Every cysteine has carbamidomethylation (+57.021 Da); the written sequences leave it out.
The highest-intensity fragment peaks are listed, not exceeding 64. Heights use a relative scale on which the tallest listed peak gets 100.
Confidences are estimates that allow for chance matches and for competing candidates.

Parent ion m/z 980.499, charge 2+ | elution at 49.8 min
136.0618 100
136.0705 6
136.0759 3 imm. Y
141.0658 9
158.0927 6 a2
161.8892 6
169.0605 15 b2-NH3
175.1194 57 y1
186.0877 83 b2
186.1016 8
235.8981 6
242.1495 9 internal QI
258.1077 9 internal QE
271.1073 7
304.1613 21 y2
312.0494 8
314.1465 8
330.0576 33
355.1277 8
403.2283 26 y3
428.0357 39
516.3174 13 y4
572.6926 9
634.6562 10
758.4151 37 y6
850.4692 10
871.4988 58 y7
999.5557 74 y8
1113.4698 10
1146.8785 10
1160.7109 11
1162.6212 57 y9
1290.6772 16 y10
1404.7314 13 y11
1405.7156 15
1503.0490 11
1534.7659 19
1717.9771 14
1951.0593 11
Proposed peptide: GQIQENQYQLNQIVER
Estimated probability: 0.98
Calculated mass: 1958.9810 Da
Matched intensity: 57%
Bond coverage: 11 of 15
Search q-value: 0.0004

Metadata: Phosphopeptide enrichment by HAMMOC; proteomics LC-MS/MS processed with MaxQuant. Proteins were digested with trypsin.